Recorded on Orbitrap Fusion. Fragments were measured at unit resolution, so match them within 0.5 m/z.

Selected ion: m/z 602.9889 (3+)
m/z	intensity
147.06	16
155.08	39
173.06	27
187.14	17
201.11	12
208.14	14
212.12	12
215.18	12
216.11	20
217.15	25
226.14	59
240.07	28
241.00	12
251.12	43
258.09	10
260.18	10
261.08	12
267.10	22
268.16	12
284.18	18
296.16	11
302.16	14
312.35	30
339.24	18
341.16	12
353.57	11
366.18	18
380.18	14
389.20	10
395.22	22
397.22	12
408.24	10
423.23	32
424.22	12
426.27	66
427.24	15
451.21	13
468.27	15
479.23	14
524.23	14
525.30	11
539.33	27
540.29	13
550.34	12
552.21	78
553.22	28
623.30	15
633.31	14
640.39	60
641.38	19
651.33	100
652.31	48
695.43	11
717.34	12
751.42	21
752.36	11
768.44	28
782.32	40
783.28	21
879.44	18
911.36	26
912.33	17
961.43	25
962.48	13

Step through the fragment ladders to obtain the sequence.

The precursor, m/z 602.9889 with charge state 3+, has neutral mass 1805.945 Da.

y series from the C-terminal end, starting value H2O + H+ (19.018):
y(n) 155.08: +136.06 = residues left unassigned
y(n) 226.14: +71.06 = A
y(n) 339.24: +113.10 = L/I
y(n) 426.27: +87.03 = S
y(n) 539.33: +113.06 = L/I
y(n) 640.39: +101.06 = T
y(n) 768.44: +128.05 = K/Q
The whole peptide (MH+) lies 1038.51 above the last y ion, matching residues left unassigned

b series, N-terminal end first, starting from the mass of a proton (1.007):
b2 173.06: +172.05 = a mass that would fit A + T, or D + G
b4 423.23: +250.17 = a mass that would fit H + L/I, or S + Y
b5 552.21: +128.98 = E
b6 651.33: +99.12 = V
b7 782.32: +130.99 = M
b8 911.36: +129.04 = E

b 911.36 plus y 768.44 differs from the neutral mass plus two protons by 128.16 = K/Q

From these steps alone: <gap 172.05><gap 250.17>EVME(K/Q)(K/Q)TLSLA<gap 136.06>. I and L are not distinguished.

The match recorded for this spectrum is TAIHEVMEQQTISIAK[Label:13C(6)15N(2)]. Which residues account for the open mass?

172.05: TA, 172.085 by calculation
250.17: IH, 250.143 by calculation
136.06: K[Label:13C(6)15N(2)], 136.109 by calculation
Its calculated mass is 1805.944 Da, and the precursor gives 1805.945.

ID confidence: very strong
Marked peaks:
- 155.08: y1
- 173.06: b2
- 208.14: y2-H2O
- 212.12: b4^2+
- 226.14: y2
- 258.09: a3
- 339.24: y3
- 395.22: a4
- 408.24: y4-H2O
- 423.23: b4
- 424.22: b4 13C
- 426.27: y4
- 427.24: y4 13C
- 524.23: a5
- 539.33: y5
- 540.29: y5 13C
- 552.21: b5
- 553.22: b5 13C
- 623.30: a6 or y6-NH3
- 633.31: b6-H2O
- 640.39: y6
- 641.38: y6 13C
- 651.33: b6
- 652.31: b6 13C
- 751.42: y7-NH3
- 752.36: y7-NH3 13C
- 768.44: y7
- 782.32: b7
- 783.28: b7 13C
- 911.36: b8
- 912.33: b8 13C